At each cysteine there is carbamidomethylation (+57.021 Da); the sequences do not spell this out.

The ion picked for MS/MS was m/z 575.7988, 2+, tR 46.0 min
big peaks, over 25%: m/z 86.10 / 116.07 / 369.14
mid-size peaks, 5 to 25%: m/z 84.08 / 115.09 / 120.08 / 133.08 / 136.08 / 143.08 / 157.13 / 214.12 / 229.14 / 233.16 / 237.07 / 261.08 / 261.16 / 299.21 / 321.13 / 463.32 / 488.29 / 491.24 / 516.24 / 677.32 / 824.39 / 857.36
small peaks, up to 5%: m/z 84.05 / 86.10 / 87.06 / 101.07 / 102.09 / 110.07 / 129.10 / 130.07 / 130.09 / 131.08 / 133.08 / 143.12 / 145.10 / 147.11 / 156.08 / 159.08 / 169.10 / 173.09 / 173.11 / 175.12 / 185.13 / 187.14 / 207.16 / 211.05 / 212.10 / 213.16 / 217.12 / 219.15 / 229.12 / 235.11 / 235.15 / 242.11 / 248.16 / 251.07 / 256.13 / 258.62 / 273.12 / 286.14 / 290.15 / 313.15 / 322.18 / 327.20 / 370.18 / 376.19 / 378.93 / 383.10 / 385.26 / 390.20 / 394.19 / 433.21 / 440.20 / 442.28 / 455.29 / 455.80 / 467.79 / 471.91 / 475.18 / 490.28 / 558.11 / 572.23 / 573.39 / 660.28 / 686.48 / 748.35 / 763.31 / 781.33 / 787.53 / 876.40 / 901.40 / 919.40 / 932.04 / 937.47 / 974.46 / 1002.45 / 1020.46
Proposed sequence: AAAIFWTNEK [near certain]
Modifications: none | Elemental formula: C54H79N13O15 | Calculated mass: 1149.5819 Da | Precursor mass error: +1.0 ppm | Share of listed intensity explained: 26% | Order taken from the database: N8-E9
Assignments: imm E-H2O 84.05 | imm K-NH3 84.08 | imm L/I 86.10 | imm N 87.06 | a2 115.09 | imm F 120.08 | y1-H2O 129.10 | y1-NH3 130.09 | b2 143.08 | y1 147.11 | b3 214.12 | a4 299.21 | b4 327.20 | y3 390.20 | y4 491.24 | y5 677.32 | y6 824.39 | y7 937.47

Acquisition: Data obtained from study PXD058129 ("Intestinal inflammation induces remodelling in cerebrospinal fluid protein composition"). Source species: Mus musculus. Mice with colitis induced by dextran sodium sulfate were compared with control mice to test how peripheral intestinal inflammation changes cerebrospinal fluid protein composition. Label-free proteomics was run on single-animal CSF samples. Recorded for this sample: material: cerebrospinal fluid; extract: ENRICH-iST bead enrichment. enzyme=trypsin. Data were collected on Q Exactive.